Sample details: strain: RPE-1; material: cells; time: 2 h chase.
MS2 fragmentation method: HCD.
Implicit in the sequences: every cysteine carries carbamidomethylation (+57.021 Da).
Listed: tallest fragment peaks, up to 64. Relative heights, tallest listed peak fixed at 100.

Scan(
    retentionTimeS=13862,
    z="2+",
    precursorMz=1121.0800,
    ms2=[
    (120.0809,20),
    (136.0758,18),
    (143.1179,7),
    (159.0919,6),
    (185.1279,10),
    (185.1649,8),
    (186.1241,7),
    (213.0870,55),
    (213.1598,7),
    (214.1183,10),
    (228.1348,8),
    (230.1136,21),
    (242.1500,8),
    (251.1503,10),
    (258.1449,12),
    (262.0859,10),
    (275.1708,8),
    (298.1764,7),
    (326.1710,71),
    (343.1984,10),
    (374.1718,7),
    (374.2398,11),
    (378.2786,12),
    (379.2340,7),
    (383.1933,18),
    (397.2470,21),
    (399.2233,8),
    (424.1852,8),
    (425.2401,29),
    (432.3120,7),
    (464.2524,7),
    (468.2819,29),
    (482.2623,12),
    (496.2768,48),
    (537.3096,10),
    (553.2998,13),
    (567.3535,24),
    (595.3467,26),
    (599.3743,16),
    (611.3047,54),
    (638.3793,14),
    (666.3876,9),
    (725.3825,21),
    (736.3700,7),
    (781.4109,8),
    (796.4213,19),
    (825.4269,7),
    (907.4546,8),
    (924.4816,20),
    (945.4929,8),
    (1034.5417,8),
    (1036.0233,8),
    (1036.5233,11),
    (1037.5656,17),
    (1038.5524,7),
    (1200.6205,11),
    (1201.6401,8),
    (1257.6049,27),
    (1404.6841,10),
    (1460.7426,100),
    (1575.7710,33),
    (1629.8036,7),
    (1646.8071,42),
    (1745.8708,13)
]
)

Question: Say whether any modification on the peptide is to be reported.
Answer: No modifications to list.

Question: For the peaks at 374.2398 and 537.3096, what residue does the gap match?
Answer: Subtraction gives 163.0698, which matches the residue mass of tyrosine (Y) (163.0633).

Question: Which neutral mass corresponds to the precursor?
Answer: In daltons, 2240.145, from (m/z − 1.00728) × 2.

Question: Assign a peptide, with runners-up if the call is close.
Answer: GLPDLVADPYYIQASTYVQK
Confidence: 99%

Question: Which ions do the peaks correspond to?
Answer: 275.1708 is y2, 374.2398 is y3, 537.3096 is y4, 725.3825 is y6, 796.4213 is y7, 924.4816 is y8, 1037.5656 is y9, 1200.6205 is y10, 1460.7426 is y12, 1575.7710 is y13, 1646.8071 is y14, 1745.8708 is y15, 1036.0233 is y18^2, 383.1933 is b4, 496.2768 is b5, 595.3467 is b6, 666.3876 is b7, 781.4109 is b8, 258.1449 is y2-NH3, 907.4546 is y8-NH3, 143.1179 is a2, 468.2819 is a5, 567.3535 is a6, 185.1649 is int(LV-CO), 213.0870 is int(PD), 213.1598 is int(LV), 228.1348 is int(VQ), 242.1500 is int(IQ), 326.1710 is int(LPD), 399.2233 is int(DLVA), 424.1852 is int(PYY), 425.2401 is int(PDLV), 611.3047 is int(PDLVAD), 736.3700 is int(PYYIQA), 136.0758 is immonium Y, 1036.5233 is y18^2 iso1

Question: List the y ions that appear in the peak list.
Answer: y2, y3, y4, y6, y7, y8, y9, y10, y12, y13, y14, y15 and y18.

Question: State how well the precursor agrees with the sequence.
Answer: m/z (calc) = 1121.0755; error = +4.0 ppm.

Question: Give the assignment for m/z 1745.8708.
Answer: The peak at m/z 1745.8708 is the ion y15, which here means the last 15 residues (VADPYYIQASTYVQK), charge 1+.